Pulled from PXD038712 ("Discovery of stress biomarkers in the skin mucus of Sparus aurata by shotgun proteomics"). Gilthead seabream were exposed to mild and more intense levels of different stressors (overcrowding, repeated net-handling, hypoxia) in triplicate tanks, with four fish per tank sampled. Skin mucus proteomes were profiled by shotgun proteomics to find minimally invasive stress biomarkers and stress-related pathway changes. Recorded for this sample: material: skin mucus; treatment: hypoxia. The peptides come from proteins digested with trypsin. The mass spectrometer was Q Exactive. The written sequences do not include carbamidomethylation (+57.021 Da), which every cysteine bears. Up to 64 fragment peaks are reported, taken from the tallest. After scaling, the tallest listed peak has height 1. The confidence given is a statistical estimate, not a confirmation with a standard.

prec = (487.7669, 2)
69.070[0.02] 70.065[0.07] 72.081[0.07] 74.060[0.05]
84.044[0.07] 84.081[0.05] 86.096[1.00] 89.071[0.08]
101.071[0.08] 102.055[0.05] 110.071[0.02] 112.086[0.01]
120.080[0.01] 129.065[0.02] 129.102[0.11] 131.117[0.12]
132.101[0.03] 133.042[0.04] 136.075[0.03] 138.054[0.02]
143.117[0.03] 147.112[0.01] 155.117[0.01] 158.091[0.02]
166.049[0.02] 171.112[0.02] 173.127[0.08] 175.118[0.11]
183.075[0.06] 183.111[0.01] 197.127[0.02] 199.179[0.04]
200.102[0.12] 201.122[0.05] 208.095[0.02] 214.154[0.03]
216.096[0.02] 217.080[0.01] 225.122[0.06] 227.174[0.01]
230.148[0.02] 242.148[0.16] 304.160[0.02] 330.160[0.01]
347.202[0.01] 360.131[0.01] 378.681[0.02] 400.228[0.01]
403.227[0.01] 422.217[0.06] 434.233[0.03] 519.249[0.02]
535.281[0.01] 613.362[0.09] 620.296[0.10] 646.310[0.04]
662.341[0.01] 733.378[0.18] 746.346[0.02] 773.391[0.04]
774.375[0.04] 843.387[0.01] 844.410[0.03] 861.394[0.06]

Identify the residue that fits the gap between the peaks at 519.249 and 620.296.
Subtraction gives 101.047, which matches the residue mass of threonine (T) (101.048).

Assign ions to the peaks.
74.060  imm T
84.044  imm E-H2O
86.096  imm L/I
101.071  imm Q
102.055  imm E
112.086  imm R-NH3
158.091  y(1)-NH3
175.118  y(1)
214.154  a(2)
216.096  int TN
225.122  b(2)-NH3
242.148  b(2)
304.160  y(2)
422.217  y(7)-H2O++
519.249  y(4)
620.296  y(5)
733.378  y(6)
844.410  y(7)-NH3

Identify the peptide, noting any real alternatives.
#1 IQITNTER: confident
Probably mixed in: AQCPIVER, 2+, precursor 486.75. Ions: b(2) 200.102, b(3) 360.131, y(3) 403.227, y(5) 613.362, y(6) 773.391